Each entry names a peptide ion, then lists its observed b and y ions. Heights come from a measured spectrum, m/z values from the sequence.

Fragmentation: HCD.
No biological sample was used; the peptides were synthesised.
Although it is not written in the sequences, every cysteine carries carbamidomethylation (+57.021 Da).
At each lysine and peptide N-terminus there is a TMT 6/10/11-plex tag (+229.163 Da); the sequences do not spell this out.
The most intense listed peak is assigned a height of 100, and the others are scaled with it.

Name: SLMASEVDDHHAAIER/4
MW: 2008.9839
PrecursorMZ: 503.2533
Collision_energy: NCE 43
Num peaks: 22
175.119 25 y1
304.162 6 y2
317.202 54 b1
348.693 15 y6 2+
417.222 11 y7 2+
430.286 100 b2
474.736 3 y8 2+
488.283 20 y4
532.249 5 y9 2+
559.320 50 y5
561.327 59 b3
581.784 3 y10 2+
632.364 18 b4
646.305 1 y11 2+
689.821 1 y12 2+
696.379 39 y6
719.396 5 b5
833.438 8 y7
848.439 2 b6
948.465 2 y8
1063.492 3 y9
1162.560 1 y10

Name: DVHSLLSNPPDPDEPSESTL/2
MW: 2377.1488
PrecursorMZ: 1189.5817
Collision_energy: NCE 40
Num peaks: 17
132.102 2 y1
233.150 9 y2
320.182 5 y3
345.197 82 b1
444.266 78 b2
581.324 83 b3
633.309 23 y6
668.357 100 b4
781.441 60 b5
894.525 41 b6
974.431 4 y9
981.557 11 b7
1095.600 34 b8
1186.511 1 y11
1192.652 2 b9
1283.564 8 y12
1404.732 3 b11

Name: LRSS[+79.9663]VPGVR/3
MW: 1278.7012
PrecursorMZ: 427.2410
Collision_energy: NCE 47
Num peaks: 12
175.119 100 y1
214.634 15 y4 2+
250.181 73 b2 2+
274.187 7 y2
293.697 11 b3 2+
331.209 39 y3
343.254 36 b1
377.197 1 b4 2+
428.262 86 y4
499.355 2 b2
527.330 7 y5
586.387 2 b3